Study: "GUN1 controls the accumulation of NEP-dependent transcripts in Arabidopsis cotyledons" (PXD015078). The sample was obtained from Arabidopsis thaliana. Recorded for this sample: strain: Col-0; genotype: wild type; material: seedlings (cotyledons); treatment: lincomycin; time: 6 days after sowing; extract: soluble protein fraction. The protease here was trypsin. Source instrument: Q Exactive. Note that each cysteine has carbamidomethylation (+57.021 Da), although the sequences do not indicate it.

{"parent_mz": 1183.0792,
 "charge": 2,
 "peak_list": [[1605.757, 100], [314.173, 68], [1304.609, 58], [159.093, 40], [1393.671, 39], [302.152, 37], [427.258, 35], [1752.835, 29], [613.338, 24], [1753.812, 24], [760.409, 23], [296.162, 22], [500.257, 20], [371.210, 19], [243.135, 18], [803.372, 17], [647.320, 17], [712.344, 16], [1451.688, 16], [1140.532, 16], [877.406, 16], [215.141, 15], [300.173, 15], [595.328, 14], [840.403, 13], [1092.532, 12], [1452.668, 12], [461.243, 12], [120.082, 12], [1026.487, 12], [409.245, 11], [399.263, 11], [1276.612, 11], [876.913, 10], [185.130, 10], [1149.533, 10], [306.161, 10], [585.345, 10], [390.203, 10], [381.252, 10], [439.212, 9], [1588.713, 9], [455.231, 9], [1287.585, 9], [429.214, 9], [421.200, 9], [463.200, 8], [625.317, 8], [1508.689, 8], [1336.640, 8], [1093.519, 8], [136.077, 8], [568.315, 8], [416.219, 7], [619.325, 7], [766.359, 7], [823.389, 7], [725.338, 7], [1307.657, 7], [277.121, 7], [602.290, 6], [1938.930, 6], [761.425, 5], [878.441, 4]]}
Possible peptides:
1. EIALWFPDGPVNWQSSVHPW (secure, 99%)
PTMs: none | Calculated mass: 2364.1328 Da | Mass error: +4.7 ppm | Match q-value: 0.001 | From protein: Nucleoside diphosphate kinase 1 (NDK1, P39207) | Protein positions: 126-145 | Observed mass: 2364.144 Da | Cleavage: one end was not made by the enzyme | Order taken from the database: E1-I2, P10-V11, S16-V17, P19-W20
Assigned peaks: 120.082 is imm. F | 159.093 is imm. W | 185.130 is internal IA | 215.141 is a2 | 243.135 is b2 | 296.162 is b3-H2O | 300.173 is internal LW | 302.152 is y2 | 314.173 is b3 | 371.210 is internal ALW | 399.263 is a4 | 409.245 is b4-H2O | 421.200 is y3-H2O | 427.258 is b4 | 439.212 is y3 | 585.345 is a5 | 595.328 is b5-H2O | 613.338 is b5 | 625.317 is y5 | 712.344 is y6 | 760.409 is b6 | 803.372 is y14^2 | 823.389 is y7-NH3 | 840.403 is y7 | 876.913 is y15^2 | 1026.487 is y8 | 1140.532 is y9 | 1336.640 is y11 | 1393.671 is y12 | 1508.689 is y13 | 1588.713 is y14-NH3 | 1605.757 is y14 | 1752.835 is y15 | 1938.930 is y16